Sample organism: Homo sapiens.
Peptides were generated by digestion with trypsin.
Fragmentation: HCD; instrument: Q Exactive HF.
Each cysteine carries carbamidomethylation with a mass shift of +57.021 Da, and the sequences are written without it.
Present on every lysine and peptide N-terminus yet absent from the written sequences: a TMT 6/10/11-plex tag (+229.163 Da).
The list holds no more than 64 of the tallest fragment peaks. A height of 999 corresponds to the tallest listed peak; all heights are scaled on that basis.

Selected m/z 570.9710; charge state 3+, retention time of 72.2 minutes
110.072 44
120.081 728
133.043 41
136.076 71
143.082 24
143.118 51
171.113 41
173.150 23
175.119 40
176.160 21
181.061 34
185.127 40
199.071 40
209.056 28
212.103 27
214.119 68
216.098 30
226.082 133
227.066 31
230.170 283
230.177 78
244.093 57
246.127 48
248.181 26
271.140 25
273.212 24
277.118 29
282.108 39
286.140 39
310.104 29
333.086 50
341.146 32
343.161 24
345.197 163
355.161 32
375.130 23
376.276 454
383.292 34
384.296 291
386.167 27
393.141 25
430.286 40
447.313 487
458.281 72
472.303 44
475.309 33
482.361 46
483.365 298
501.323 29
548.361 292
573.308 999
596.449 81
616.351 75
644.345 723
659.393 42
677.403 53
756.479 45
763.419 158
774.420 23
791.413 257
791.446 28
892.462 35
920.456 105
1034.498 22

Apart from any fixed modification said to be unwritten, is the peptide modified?
No.

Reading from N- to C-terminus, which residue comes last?
It is lysine (K).

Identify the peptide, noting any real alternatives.
DLDAFENETAK (prob. 99%)

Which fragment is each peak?
573.308 -> b3; 120.081 -> immonium F; 644.345 -> b4; 447.313 -> y2; 376.276 -> y1; 548.361 -> y3; 230.170 -> whole tag; 791.413 -> b5; 345.197 -> b1; 763.419 -> a5; 226.082 -> int. EN-H2O; 920.456 -> b6; 616.351 -> a4; 458.281 -> b2; 244.093 -> int. EN; 677.403 -> y4; 659.393 -> y4-H2O; 430.286 -> a2; 892.462 -> a6; 216.098 -> int. EN-CO; 277.118 -> int. FE; 791.446 -> y5; 774.420 -> y5-NH3; 1034.498 -> b7

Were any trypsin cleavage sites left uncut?
None.

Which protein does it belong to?
Chromodomain-helicase-DNA-binding protein 1-like (CHD1L, Q86WJ1), residues 297 to 307.